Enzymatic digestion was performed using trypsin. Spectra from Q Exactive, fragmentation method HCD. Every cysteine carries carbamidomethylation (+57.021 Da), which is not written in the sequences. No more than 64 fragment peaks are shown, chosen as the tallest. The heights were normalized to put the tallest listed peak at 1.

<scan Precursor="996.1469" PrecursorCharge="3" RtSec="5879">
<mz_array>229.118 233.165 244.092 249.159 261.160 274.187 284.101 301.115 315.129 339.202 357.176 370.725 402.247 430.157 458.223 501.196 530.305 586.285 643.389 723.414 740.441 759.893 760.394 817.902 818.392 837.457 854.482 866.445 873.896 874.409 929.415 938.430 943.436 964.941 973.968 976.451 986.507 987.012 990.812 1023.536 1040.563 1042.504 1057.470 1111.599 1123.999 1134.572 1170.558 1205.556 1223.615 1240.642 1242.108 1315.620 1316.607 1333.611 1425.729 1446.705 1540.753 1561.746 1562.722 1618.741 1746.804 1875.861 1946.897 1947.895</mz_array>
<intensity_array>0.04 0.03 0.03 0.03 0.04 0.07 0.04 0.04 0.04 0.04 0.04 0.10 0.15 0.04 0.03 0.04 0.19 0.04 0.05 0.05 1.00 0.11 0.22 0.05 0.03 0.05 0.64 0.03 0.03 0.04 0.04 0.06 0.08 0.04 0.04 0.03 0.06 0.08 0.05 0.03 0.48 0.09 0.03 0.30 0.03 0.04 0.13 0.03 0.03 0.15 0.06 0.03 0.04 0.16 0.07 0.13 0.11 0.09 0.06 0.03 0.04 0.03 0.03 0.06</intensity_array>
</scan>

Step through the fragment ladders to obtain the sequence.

The uncharged mass of the precursor at m/z 996.1469 (3+) is 2985.419 Da.

Reading the y ions from the C-terminus, with water plus a proton (19.018) as the start:
y2 274.187: +255.169 = tentatively R + V, order unknown
y3 402.247: +128.060 = Q
y4 530.305: +128.058 = Q
y5 643.389: +113.084 = L/I
y6 740.441: +97.052 = P
y7 854.482: +114.041 = N
y8 1040.563: +186.081 = W
y9 1111.599: +71.036 = A
y10 1240.642: +129.043 = E
y12 1425.729: +185.087 = tentatively A + N, or G + Q, order unknown
y13 1540.753: +115.024 = D
Last y ion to whole peptide (MH+): 1445.67 = residues left unassigned

b ladder (N-terminus first), start = proton (1.007):
b2 229.118: +228.111 = tentatively D + L/I, or E + V, or M + P, order unknown
b3 357.176: +128.058 = Q
b4 458.223: +101.047 = T
b5 586.285: +128.062 = Q
b(n) 943.436: +357.151 = residues left unassigned
b(n) 1042.504: +99.068 = V
b(n) 1170.558: +128.054 = Q
b(n) 1333.611: +163.053 = Y
b(n) 1446.705: +113.094 = L/I
b(n) 1561.746: +115.041 = D
b(n) 1875.861: +314.115 = residues left unassigned
b(n) 1946.897: +71.036 = A

The steps fix [228.111]QTQ[357.151]VQYLD[185.087]EAWNPLQQ[255.169], where a mass stands for residues that they leave open. Any L could be I.

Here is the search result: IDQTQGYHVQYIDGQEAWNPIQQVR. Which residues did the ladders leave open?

228.111 Da is ID, whose residues add up to 228.111.
357.151 Da is GYH, whose residues add up to 357.144.
185.087 Da is GQ, whose residues add up to 185.080.
255.169 Da is VR, whose residues add up to 255.170.
The whole peptide comes to 2985.437 Da, against 2985.419 measured.

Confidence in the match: probable, 90%
Peaks accounted for:
  229.118 b2
  244.092 internal DQ
  274.187 y2
  301.115 internal DGQ
  315.129 internal GQE
  339.202 internal PIQ
  357.176 b3
  370.725 y6²⁺
  402.247 y3
  430.157 internal DGQE
  458.223 b4
  530.305 y4
  586.285 b5
  643.389 y5
  723.414 y6-NH3
  740.441 y6
  837.457 y7-NH3
  854.482 y7
  873.896 b15²⁺
  929.415 b16-H2O²⁺
  938.430 b16²⁺
  943.436 b8
  964.941 b17-H2O²⁺
  1023.536 y8-NH3
  1040.563 y8
  1042.504 b9
  1111.599 y9
  1123.999 b19²⁺
  1170.558 b10
  1223.615 y10-NH3
  1240.642 y10
  1315.620 y22²⁺
  1316.607 b11-NH3
  1333.611 b11
  1425.729 y12
  1446.705 b12
  1540.753 y13
  1561.746 b13
  1618.741 b14
  1746.804 b15
  1875.861 b16
  1946.897 b17
  1947.895 b17 isotope